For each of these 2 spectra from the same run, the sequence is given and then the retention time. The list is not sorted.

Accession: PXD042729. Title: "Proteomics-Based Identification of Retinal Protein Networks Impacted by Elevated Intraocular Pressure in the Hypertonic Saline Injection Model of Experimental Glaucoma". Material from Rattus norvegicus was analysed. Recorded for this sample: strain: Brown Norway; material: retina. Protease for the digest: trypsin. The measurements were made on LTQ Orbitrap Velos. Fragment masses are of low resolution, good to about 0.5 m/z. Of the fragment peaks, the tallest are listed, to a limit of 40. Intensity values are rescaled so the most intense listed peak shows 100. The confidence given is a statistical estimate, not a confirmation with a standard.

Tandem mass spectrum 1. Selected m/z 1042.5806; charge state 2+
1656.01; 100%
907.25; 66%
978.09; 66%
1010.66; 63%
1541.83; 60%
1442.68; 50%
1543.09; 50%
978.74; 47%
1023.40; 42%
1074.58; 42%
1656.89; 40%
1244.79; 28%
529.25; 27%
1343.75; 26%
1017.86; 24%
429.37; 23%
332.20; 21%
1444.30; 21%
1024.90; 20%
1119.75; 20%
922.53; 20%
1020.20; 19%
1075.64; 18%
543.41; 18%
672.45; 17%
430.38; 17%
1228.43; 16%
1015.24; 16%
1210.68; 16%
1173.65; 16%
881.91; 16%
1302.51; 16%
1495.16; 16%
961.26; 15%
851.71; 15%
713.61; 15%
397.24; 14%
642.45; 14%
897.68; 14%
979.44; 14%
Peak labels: 332.20 y3, 429.37 y4, 529.25 b5, 543.41 y5, 642.45 y6, 672.45 b13^2+, 907.25 y17^2+, 1010.66 y10, 1074.58 b10, 1075.64 b10 M+1, 1173.65 b11, 1244.79 b12, 1343.75 b13, 1442.68 b14, 1541.83 b15, 1656.01 b16
Matches:
1. GVDRTPYLGDVAVVVNPGKK (confidence 99%)
tR = 28.4 min

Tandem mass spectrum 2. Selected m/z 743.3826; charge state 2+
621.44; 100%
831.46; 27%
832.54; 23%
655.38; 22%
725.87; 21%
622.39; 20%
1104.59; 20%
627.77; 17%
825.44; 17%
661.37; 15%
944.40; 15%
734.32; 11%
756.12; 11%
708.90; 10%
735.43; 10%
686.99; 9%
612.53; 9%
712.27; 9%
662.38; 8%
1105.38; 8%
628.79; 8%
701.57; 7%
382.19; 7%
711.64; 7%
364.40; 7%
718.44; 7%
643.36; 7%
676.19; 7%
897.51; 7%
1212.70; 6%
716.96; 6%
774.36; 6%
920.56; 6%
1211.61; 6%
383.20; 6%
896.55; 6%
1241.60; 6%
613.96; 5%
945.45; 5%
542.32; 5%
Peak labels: 382.19 b3, 542.32 b4, 612.53 y11-18^2+, 621.44 y11^2+, 643.36 y6-18, 655.38 b5, 661.37 y6, 662.38 y6 M+1, 686.99 y12^2+, 712.27 b6, 734.32 parent-18^2+, 774.36 y7, 825.44 b7, 831.46 y8, 896.55 b8, 944.40 y9, 945.45 y9 M+1, 1104.59 y10, 1211.61 b11, 1241.60 y11
Matches:
1. IMHC[Carbamidomethyl]LGLASDIQK (confidence 99%)
tR = 22.3 min